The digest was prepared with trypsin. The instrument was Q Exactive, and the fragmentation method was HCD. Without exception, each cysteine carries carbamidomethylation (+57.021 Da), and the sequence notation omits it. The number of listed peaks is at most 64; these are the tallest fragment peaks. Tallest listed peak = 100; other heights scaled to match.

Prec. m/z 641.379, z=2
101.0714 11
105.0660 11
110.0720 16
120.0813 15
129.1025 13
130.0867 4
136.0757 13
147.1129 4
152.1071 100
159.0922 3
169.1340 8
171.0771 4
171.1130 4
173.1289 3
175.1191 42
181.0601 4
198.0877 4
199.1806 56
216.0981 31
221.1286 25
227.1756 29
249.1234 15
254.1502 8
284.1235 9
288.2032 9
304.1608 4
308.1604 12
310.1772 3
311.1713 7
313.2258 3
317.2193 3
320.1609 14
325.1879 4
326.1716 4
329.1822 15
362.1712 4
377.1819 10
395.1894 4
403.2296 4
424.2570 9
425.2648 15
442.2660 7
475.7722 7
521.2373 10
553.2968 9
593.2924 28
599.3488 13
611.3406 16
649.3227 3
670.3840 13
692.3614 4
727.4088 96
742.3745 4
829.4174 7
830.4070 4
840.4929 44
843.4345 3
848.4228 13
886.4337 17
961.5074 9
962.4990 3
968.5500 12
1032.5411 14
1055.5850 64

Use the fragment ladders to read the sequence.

The 2+ precursor at m/z 641.379 corresponds to a neutral mass of 1280.743 Da.

Stepping through the y ions from the C-terminus, beginning from water plus a proton (19.018):
y1 175.1191: +156.1013 = R
y2 304.1608: +129.0417 = E
y3 403.2296: +99.0688 = V
y? 599.3488: +196.1192 = perhaps P + V (order unknown)
y? 670.3840: +71.0352 = A
y? 727.4088: +57.0248 = G
y? 840.4929: +113.0841 = L/I
y? 968.5500: +128.0571 = Q
y? 1055.5850: +87.0350 = S
Delta mass, final y ion to intact peptide (MH+): 226.17 = possibly L/I + L/I

b ladder, read from the N-terminal end, beginning with a proton (1.007):
b2 227.1756: +226.1683 = possibly L/I + L/I
b4 442.2660: +215.0904 = perhaps N + T, or Q + S (order unknown)

Combined: [gap 226.1683]SQLGA[gap 196.1192]VER. These steps give only the mass of each gap. Mass does not tell L from I, so L stands for either.

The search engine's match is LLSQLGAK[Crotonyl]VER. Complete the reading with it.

LL weighs 226.168, for the gap of 226.1683.
K[Crotonyl] weighs 196.121, for the gap of 196.1192.
Peptide mass: 1280.745 Da (calculated).

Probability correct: 99%
Peak annotations: 101.0714 immonium Q, 171.1130 LG internal, 175.1191 y1, 198.0877 SQ-H2O internal, 199.1806 a2, 216.0981 SQ internal, 227.1756 b2, 304.1608 y2, 311.1713 LSQ-H2O internal, 325.1879 GAK[Crotonyl] internal, 329.1822 LSQ internal, 403.2296 y3, 424.2570 b4-H2O, 442.2660 b4, 475.7722 y8-H2O++, 599.3488 y4, 670.3840 y5, 727.4088 y6, 840.4929 y7, 968.5500 y8, 1055.5850 y9